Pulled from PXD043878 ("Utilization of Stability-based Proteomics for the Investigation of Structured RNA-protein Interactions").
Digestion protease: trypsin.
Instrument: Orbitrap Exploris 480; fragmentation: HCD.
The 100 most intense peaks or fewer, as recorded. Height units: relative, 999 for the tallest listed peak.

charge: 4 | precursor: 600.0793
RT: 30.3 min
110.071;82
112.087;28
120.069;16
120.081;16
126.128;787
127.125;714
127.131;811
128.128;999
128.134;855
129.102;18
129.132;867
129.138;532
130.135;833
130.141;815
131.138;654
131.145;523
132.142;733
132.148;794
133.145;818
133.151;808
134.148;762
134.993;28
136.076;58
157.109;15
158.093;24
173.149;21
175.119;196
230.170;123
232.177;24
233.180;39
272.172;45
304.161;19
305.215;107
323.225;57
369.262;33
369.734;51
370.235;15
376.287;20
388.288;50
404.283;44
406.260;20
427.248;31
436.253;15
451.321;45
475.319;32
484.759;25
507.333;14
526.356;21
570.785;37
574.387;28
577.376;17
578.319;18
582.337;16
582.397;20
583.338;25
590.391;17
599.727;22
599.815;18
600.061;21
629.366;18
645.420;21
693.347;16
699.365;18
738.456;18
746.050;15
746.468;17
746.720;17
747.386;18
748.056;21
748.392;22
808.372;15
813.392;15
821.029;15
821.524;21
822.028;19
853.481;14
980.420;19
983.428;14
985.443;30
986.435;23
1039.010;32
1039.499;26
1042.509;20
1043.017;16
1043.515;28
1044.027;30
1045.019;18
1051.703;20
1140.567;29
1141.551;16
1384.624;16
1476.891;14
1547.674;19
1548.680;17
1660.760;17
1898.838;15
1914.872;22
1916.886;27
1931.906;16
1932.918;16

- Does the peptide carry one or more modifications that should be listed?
  Yes. Mods: a TMTpro tag on the N-terminus, a TMTpro tag on K1 and a TMTpro tag on K11.

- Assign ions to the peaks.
  112.087 -> imm(R-NH3), 126.128 -> reporter, 127.125 -> reporter, 127.131 -> reporter, 128.128 -> reporter, 128.134 -> reporter, 129.132 -> reporter, 129.138 -> reporter, 130.135 -> reporter, 130.141 -> reporter, 131.138 -> reporter, 131.145 -> reporter, 132.142 -> reporter, 132.148 -> reporter, 133.145 -> reporter, 133.151 -> reporter, 134.148 -> reporter, 136.076 -> imm(Y), 157.109 -> y1-H2O, 158.093 -> y1-NH3, 175.119 -> y1, 305.215 -> whole tag, 369.262 -> b1++, 369.734 -> y3++, 370.235 -> y3++ isotope, 427.248 -> y4++, 484.759 -> y5++, 507.333 -> b3++, 570.785 -> y7++, 590.391 -> y2-NH3, 629.366 -> b5++, 738.456 -> y3, 853.481 -> y4, 1140.567 -> y7, 1384.624 -> y9, 1547.674 -> y10, 1548.680 -> y10 isotope, 1660.760 -> y11

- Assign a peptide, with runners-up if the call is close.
  [TMTpro]-K[TMTpro]IYEDGDDDMK[TMTpro]R
Est. probability: 99%

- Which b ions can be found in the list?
  b1, b3 and b5.

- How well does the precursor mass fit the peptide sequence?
  With a calculated m/z of 600.0780, the error comes to +2.2 ppm.

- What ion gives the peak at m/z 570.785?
  m/z 570.785 is due to y7++, that is, the last 7 residues (GDDDMKR), charge 2+.